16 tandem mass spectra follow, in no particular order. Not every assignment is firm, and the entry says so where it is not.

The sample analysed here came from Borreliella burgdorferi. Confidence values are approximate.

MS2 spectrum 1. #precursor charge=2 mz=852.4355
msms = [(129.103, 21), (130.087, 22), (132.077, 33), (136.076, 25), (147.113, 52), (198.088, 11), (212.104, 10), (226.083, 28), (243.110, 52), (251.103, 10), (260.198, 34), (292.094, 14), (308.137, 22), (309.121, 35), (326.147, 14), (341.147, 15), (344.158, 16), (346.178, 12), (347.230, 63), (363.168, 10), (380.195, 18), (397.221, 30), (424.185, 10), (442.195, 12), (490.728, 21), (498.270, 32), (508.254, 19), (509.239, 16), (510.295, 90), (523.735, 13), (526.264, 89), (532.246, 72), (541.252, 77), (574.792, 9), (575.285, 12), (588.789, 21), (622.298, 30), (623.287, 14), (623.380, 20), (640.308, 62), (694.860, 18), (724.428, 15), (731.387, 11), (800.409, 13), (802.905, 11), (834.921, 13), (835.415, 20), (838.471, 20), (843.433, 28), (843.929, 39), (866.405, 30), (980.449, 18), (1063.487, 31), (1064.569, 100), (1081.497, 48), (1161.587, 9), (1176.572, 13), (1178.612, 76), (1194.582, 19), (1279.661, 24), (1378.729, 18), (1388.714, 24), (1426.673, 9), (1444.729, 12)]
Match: unassigned
Neutral mass: 1702.856 Da

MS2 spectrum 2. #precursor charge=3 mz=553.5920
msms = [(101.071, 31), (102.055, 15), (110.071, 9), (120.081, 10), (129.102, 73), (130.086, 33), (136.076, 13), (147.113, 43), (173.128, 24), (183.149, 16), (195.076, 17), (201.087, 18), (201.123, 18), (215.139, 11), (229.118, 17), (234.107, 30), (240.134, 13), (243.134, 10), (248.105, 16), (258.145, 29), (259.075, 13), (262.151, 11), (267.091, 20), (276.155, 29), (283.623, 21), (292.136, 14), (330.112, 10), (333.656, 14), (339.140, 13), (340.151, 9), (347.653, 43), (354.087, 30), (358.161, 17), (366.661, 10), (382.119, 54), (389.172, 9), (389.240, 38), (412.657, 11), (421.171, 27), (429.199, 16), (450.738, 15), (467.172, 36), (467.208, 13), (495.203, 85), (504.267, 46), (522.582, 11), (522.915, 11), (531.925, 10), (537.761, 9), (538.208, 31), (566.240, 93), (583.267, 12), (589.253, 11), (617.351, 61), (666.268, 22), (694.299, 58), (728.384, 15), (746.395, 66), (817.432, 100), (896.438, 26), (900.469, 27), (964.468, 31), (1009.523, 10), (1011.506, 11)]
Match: SLGLN[Deamidated]ELM[Oxidation]S[Phospho]N[Deamidated]IIEK (prob. 0.80); or S[Phospho]LGLNELM[Oxidation]SN[Deamidated]IIEK picked at isotope +1 (prob. 0.10); or S[Phospho]LGLN[Deamidated]ELM[Oxidation]SN[Deamidated]IIEK (prob. 0.10)
Neutral mass: 1657.754 Da
What each peak is under the best match: 102.055 imm E; 129.102 y1-H2O; 130.086 y1-NH3; 147.113 y1; 173.128 a2; 201.123 b2; 240.134 b3-H2O; 258.145 b3; 276.155 y2; 389.240 y3; 617.351 y5; 728.384 b7

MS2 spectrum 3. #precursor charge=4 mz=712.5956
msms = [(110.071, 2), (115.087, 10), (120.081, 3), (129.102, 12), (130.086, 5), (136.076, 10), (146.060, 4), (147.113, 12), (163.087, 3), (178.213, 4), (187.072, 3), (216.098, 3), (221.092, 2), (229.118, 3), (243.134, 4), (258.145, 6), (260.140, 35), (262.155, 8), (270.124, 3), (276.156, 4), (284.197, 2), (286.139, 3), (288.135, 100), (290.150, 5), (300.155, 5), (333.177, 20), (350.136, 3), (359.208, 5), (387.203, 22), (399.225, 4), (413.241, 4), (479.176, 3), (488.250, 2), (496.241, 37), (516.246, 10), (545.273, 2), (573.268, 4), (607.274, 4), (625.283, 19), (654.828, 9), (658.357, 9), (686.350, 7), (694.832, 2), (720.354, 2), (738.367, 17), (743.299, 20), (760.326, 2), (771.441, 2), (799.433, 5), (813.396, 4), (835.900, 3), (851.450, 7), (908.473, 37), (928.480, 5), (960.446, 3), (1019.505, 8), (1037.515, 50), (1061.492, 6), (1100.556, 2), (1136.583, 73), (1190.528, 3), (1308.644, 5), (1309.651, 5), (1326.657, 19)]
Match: unidentified
Neutral mass: 2846.353 Da

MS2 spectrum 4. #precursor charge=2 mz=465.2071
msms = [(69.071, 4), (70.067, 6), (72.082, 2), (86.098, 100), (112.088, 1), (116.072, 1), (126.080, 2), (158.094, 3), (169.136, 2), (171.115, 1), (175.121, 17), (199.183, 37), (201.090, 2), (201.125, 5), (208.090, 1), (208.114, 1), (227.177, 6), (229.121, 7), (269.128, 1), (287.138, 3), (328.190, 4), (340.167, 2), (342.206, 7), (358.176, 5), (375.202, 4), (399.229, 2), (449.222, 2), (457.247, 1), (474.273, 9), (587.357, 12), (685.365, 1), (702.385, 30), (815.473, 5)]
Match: unknown
Neutral mass: 928.400 Da

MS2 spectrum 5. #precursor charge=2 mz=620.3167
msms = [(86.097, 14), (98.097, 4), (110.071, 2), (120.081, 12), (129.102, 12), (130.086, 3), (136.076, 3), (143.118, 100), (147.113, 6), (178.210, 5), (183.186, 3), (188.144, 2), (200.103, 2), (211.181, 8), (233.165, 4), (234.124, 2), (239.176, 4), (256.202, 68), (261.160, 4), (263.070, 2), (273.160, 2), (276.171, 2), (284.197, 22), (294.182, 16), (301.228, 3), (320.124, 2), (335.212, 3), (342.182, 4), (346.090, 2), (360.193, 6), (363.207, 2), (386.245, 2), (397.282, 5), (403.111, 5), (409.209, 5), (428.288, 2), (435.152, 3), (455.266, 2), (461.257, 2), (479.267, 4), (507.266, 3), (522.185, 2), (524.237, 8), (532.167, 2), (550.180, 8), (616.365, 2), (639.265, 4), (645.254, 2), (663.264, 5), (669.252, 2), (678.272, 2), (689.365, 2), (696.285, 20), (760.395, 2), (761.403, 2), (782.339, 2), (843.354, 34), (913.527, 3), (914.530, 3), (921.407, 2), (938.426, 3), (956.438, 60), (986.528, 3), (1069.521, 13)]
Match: none found
Neutral mass: 1238.619 Da

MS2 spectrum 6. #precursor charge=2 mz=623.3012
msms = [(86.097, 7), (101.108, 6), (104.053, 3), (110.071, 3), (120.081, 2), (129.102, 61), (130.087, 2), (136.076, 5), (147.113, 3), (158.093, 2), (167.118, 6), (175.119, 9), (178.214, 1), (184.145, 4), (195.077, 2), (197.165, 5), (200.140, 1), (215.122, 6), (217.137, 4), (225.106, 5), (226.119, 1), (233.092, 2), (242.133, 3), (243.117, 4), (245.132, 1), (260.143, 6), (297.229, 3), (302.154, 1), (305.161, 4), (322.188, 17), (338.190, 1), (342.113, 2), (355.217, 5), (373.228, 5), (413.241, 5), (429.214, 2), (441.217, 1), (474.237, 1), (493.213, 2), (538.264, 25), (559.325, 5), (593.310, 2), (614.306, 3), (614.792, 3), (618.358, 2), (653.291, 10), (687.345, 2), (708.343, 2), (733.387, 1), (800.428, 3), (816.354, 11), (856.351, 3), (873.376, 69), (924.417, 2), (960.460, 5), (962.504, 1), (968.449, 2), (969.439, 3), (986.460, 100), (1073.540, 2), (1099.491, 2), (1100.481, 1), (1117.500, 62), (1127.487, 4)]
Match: unassigned
Neutral mass: 1244.588 Da

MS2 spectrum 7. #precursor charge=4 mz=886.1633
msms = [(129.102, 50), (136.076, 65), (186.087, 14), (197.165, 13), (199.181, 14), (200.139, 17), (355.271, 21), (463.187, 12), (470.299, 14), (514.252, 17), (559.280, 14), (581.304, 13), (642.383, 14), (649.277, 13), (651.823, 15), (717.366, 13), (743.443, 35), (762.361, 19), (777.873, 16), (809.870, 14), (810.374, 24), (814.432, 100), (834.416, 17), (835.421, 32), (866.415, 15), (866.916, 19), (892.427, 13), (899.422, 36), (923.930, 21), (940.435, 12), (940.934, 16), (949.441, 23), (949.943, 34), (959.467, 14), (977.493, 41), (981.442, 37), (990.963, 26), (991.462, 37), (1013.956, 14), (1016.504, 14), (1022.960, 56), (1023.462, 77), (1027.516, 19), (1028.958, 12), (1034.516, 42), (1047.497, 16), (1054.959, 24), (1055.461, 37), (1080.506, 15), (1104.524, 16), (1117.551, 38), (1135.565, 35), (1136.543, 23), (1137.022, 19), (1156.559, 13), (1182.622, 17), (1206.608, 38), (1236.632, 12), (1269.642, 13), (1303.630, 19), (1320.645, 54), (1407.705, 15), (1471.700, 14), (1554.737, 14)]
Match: no reliable match
Neutral mass: 3540.624 Da

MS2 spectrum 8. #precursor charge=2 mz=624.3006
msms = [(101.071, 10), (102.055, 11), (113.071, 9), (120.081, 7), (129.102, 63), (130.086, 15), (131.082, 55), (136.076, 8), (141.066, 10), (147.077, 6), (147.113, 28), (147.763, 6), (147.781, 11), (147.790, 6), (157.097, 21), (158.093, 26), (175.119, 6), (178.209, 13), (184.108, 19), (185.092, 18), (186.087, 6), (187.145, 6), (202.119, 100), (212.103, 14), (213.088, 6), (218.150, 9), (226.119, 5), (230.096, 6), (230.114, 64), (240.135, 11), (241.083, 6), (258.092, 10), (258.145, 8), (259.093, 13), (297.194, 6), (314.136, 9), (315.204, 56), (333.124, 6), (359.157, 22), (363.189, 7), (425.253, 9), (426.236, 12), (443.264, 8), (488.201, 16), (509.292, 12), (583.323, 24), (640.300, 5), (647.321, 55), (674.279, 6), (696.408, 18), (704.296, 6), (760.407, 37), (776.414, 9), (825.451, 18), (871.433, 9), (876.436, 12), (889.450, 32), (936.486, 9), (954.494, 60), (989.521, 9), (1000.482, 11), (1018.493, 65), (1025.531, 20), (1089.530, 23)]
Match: no peptide assigned
Neutral mass: 1246.587 Da

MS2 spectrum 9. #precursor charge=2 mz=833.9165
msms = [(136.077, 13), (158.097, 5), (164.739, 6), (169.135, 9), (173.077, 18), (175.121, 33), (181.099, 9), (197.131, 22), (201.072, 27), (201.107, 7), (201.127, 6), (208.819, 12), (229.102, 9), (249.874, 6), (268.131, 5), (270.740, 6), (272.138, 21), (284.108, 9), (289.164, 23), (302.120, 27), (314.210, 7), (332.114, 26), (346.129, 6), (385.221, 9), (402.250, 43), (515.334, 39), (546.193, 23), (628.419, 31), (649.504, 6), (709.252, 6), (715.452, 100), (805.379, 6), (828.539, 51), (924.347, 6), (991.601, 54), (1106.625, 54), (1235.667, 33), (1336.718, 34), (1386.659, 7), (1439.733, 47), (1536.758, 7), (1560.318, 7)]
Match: unknown
Neutral mass: 1665.818 Da

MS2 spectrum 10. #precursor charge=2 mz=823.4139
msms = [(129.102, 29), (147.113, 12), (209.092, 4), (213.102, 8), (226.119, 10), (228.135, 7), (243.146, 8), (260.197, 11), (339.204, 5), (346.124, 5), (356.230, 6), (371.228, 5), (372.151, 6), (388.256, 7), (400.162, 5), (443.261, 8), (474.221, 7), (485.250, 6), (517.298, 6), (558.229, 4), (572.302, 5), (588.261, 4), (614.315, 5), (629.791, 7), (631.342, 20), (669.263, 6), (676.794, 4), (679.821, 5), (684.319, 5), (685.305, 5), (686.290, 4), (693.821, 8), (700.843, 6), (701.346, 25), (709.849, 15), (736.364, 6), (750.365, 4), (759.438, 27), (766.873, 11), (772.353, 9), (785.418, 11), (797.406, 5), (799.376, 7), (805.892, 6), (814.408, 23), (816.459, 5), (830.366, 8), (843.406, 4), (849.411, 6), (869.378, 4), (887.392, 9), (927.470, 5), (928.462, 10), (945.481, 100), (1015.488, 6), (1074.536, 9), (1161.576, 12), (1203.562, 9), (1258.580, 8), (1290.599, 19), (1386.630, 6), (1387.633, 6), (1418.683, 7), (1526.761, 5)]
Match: KLNSEEILSY[Phospho]ITR (prob. 0.99)
Neutral mass: 1644.813 Da
What each peak is: 228.135 LN internal; 339.204 b3-NH3; 346.124 SEE internal; 356.230 b3; 443.261 b4; 572.302 b5; 684.319 b6-NH3; 693.821 y11-H2O²⁺; 701.346 b6; 736.364 b12²⁺; 750.365 y12-H2O²⁺; 797.406 b7-NH3; 927.470 y7-H2O; 928.462 y7-NH3; 945.481 y7; 1074.536 y8; 1203.562 y9; 1290.599 y10; 1386.630 y11-H2O; 1387.633 y11-NH3

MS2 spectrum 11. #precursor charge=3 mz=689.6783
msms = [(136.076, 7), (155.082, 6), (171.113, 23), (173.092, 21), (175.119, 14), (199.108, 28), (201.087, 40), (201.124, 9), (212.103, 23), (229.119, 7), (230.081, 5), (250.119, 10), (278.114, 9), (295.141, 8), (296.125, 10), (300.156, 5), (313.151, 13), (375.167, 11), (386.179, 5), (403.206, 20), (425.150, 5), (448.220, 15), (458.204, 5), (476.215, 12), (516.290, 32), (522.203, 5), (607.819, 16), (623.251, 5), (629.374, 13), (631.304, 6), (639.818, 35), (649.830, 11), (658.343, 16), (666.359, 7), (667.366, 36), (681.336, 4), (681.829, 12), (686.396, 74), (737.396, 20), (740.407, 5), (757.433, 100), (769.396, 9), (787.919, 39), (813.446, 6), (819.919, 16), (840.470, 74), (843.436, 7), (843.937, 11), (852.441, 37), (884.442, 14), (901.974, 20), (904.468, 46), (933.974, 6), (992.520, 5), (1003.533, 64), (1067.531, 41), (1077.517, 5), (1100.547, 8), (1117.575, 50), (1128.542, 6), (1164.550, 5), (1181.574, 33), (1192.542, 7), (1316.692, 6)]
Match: unidentified
Neutral mass: 2066.013 Da

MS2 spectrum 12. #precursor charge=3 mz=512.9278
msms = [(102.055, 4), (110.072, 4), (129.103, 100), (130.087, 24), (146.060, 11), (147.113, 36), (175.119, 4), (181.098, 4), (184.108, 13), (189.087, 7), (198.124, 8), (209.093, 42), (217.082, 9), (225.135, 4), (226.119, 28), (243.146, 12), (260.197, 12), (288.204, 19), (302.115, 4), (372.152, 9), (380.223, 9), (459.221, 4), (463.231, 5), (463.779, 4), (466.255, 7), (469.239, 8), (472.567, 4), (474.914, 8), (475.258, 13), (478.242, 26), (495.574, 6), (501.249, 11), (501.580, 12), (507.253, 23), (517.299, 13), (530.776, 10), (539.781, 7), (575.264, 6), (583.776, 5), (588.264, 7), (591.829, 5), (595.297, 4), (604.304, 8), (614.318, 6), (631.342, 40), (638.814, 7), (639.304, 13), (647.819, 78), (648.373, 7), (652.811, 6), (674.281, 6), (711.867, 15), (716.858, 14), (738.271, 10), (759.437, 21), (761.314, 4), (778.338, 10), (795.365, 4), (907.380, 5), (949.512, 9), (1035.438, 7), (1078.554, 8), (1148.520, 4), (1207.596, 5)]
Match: none found
Neutral mass: 1535.762 Da

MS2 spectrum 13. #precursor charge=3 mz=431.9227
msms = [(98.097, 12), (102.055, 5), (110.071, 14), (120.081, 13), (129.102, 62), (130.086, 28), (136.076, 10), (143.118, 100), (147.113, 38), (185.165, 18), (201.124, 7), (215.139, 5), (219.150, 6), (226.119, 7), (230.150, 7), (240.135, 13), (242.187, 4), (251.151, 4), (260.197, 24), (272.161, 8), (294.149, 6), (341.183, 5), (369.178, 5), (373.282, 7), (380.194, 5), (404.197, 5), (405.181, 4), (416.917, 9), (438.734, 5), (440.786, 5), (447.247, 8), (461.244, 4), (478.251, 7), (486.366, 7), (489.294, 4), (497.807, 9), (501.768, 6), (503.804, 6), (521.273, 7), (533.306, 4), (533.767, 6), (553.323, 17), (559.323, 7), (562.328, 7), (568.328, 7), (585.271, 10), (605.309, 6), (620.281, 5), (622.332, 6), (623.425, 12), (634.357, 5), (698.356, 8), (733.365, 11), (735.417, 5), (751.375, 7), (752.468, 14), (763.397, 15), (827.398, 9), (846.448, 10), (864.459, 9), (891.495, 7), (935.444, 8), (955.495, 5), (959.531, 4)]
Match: no confident match
Neutral mass: 1292.746 Da

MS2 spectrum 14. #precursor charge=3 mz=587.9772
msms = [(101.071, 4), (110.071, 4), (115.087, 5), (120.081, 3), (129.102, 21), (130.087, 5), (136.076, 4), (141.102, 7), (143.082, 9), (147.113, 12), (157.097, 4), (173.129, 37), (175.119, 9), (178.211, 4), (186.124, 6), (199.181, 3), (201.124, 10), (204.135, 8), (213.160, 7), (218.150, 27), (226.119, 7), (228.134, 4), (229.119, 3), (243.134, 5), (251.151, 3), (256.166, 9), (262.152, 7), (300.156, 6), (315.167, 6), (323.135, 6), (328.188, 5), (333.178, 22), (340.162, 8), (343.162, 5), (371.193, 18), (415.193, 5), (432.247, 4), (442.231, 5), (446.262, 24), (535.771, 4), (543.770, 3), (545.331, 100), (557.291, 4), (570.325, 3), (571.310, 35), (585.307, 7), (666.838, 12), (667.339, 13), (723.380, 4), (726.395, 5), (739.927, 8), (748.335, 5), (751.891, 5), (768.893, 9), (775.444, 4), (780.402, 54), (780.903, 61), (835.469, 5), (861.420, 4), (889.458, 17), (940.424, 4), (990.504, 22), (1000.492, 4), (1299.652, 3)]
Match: unidentified
Neutral mass: 1760.910 Da

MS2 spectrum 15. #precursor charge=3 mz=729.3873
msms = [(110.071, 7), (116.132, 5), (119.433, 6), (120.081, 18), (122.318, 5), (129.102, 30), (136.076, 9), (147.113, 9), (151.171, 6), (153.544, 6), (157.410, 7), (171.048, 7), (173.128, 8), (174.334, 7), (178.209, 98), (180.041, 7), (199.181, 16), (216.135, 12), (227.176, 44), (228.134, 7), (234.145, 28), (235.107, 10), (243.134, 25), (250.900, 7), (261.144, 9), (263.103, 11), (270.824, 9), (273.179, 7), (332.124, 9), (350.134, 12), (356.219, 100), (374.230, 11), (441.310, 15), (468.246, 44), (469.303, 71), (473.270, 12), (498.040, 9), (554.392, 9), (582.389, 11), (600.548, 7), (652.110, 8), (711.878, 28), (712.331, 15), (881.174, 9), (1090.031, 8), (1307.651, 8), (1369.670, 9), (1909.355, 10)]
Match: no peptide assigned
Neutral mass: 2185.140 Da

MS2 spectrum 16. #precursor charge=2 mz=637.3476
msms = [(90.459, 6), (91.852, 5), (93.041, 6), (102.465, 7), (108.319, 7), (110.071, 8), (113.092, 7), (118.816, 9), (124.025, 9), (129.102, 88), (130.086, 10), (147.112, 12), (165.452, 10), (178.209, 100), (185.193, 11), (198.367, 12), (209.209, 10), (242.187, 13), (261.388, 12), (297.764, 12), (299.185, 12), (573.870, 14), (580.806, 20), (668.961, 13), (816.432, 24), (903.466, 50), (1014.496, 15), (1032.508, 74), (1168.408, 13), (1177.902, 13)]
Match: unassigned
Neutral mass: 1272.681 Da